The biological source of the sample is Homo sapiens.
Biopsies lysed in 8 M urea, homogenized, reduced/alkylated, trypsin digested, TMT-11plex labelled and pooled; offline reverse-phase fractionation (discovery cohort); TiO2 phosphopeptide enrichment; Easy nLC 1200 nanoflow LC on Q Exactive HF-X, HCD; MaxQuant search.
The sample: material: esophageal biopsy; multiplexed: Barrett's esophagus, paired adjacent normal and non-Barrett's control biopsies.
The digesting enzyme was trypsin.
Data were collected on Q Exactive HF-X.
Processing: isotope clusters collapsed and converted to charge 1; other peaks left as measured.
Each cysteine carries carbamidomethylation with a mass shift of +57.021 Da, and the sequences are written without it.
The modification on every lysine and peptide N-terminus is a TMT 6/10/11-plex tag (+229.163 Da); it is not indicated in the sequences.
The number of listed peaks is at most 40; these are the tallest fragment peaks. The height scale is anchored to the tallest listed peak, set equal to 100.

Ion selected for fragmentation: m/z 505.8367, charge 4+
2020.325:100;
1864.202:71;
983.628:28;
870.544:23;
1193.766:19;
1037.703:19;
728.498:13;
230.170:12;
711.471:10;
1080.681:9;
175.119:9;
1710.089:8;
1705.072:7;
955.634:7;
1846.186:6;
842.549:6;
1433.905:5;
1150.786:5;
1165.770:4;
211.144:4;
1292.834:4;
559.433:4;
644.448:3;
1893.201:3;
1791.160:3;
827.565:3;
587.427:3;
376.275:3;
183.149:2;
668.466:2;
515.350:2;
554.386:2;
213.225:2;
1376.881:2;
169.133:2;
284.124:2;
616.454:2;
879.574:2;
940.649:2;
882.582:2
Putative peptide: KGPELPLVPVKR (0.99)
Intensity explained: 73%
Backbone bonds with an ion: 8 of 11
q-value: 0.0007
Taxon: Homo sapiens
Precursor neutral mass: 2019.318 Da
What each peak is: {"175.119": "y1", "183.149": "internal LP-28", "211.144": "internal LP", "230.170": "tag ion", "284.124": "internal GPE", "515.350": "y2-17", "554.386": "internal PVK", "559.433": "a1", "587.427": "b1", "616.454": "a2", "644.448": "b2", "711.471": "y4-17", "728.498": "y4", "827.565": "y5", "842.549": "a4", "870.544": "b4", "940.649": "y6", "955.634": "a5", "983.628": "b5", "1037.703": "y7", "1080.681": "b6", "1150.786": "y8", "1165.770": "a7", "1193.766": "b7", "1292.834": "b8", "1376.881": "y10", "1433.905": "y11", "2020.325": "precursor"}